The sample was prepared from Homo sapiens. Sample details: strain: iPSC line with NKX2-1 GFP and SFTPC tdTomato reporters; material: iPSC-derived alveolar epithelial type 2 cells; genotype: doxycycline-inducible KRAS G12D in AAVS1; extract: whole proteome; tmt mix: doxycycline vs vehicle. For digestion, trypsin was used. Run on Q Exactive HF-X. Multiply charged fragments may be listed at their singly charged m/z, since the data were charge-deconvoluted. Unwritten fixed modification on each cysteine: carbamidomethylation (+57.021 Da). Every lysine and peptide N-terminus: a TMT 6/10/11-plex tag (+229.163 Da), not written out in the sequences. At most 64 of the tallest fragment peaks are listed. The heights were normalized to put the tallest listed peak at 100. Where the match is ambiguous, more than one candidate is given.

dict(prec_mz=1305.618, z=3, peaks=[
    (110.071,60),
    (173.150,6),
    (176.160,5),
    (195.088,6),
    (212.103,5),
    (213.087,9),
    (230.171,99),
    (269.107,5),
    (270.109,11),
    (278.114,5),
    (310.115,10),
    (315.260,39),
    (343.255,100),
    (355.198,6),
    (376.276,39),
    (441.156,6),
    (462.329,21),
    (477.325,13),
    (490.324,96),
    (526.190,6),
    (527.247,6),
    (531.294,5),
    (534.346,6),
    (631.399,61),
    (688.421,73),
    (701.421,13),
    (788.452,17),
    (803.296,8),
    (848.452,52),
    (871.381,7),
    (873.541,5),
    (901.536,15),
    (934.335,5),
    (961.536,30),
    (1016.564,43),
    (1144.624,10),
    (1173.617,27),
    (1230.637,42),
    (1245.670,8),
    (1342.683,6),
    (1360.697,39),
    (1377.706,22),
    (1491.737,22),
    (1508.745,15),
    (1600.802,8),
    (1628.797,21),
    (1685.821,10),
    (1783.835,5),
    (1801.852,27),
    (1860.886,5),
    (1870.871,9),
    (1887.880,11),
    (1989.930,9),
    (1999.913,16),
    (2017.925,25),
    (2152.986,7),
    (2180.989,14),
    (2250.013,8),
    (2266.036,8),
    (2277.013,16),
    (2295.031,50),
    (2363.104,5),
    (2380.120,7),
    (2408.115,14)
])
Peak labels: 376.276 y1+; 477.325 y2+; 534.346 y3+; 631.399 y4+; 688.421 y5+; 848.452 y6+; 961.536 y7+; 1173.617 y9+; 1230.637 y10+; 1377.706 y11+; 1508.745 y12+; 343.255 b1+; 490.324 b2+; 701.421 b4+; 788.452 b5+; 901.536 b6+; 1016.564 b7+; 1144.624 b8+; 1245.670 b9+; 1360.697 b10+; 1491.737 b11+; 1628.797 b12+; 1685.821 b13+; 1887.880 b15+; 1342.683 b10-H2O+; 1783.835 b14-NH3+; 2277.013 b18-NH3+; 315.260 a1+; 462.329 a2+; 873.541 a6+; 1600.802 a12+; 195.088 HG internal; 212.103 PN internal; 213.087 PD internal; 269.107 MH internal; 270.109 GPD internal; 278.114 YN internal; 310.115 HGD internal; 441.156 DMHG internal; 527.247 PNSLD internal; 110.071 imm. H; 230.171 whole tag
Assignment: LFPNSLDQTDMHGDSEYNIMFGPDICGPGTK
Confidence: confident, 99%
Mods: only the fixed ones; Theoretical neutral mass: 3913.8367 Da; Intensity explained: 81%; Bond coverage: 24 of 30; From protein: Calreticulin (CALR, P27797); Protein's organism: Homo sapiens; Observed mass: 3913.832 Da; Order not shown by the fragments: P3-N4, D14-S15, E16-I19, P23-D24